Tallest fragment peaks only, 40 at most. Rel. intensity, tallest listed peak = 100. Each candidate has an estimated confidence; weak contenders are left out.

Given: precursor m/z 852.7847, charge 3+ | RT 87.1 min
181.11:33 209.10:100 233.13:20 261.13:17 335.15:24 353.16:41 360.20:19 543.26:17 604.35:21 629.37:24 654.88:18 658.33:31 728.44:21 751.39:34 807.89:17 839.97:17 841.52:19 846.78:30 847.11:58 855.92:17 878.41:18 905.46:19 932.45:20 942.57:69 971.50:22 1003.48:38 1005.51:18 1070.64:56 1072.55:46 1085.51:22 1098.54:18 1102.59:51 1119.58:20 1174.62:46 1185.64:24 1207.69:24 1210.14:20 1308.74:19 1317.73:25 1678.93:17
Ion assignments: 629.37 [y5] | 728.44 [y6 +V] | 841.52 [y7 +L] | 942.57 [y8 +T] | 1070.64 [y9 +Q] | 1207.69 [y10 +H] | 604.35 [y10(2+)] | 1308.74 [y11 +T] | 654.88 [y11(2+)] | 1678.93 [y15] | 839.97 [y15(2+)] | 1102.59 [y19(2+)] | 1174.62 [y21(2+) +GS] | 1210.14 [y22(2+) +A] | 209.10 [b2 +HA] | 353.16 [b4 +GS] | 878.41 [b8] | 807.89 [b15(2+)] | 335.15 [b4-H2O] | 181.11 [a2] | 846.78 [precursor-H2O(3+)] | 847.11 [precursor-NH3(3+)]
Peptide matches:
1. HAGSPWEIGLAETHQTLVLNNLR (confidence 99%)
Modified residues: none
Molecular formula: C113H178N34O34
Monoisotopic mass: 2555.3245 Da
Mass error: +3.0 ppm
Intensity explained: 64%
Order not shown by the fragments: G3-S4, P5-I8, G9-E12, L19-R23

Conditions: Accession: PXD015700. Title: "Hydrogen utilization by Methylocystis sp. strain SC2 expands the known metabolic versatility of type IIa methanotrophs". Organism: Methylocystis hydrogenophila. Cell pellets lysed by sonication in 2% sodium deoxycholate with TCEP at 95 °C, alkylated with iodoacetamide, digested with LysC and trypsin, SDC removed with TFA, C18 desalted; label-free LC-MS/MS on Q Exactive. The sample: strain: SC2; material: cells. The digest was prepared with trypsin. The measurements were made on Q Exactive.